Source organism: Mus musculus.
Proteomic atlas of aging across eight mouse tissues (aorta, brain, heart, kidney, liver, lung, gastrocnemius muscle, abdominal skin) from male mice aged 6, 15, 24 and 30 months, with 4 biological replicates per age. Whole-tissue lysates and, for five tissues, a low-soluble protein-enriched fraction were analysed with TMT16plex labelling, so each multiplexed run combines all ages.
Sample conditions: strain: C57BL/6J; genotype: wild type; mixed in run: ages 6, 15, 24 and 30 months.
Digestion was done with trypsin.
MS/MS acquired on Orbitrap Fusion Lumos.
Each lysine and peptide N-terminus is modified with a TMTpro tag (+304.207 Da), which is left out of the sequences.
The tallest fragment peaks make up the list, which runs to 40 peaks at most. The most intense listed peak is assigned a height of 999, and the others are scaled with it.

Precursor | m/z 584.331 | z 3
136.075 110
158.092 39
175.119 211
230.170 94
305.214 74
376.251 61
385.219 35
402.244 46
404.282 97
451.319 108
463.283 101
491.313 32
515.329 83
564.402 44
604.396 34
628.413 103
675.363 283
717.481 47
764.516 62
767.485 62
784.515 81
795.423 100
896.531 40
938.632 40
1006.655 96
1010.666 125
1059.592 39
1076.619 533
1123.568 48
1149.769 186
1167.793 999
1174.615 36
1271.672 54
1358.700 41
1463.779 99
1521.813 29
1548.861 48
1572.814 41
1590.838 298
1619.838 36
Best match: ASPDYERIINLR
Est. probability: 99%
Other possibilities: -
Molecular formula: C71[13C]7H128N20[15N]2O23; Monoisotopic mass: 1749.9698 Da; Cleavages seen: 9 of 11; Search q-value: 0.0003; Neutral mass: 1749.971 Da; Stretches of unproven order: P3-D4, Y5-E6
Interpreted peaks: y8 at 1076.619 | b4 at 675.363 | y1 at 175.119 | immonium Y at 136.075 | y5 at 628.413 | b2 at 463.283 | b10 at 1463.779 | y4 at 515.329 | y6 at 784.515 | cleaved tag at 305.214 | y6-NH3 at 767.485 | b1 at 376.251 | y10-NH3 at 1271.672 | b7 at 1123.568 | y3 at 402.244 | y11-NH3 at 1358.700 | y7-NH3 at 896.531 | y8-NH3 at 1059.592 | y1-NH3 at 158.092 | y9-NH3 at 1174.615 | y3-NH3 at 385.219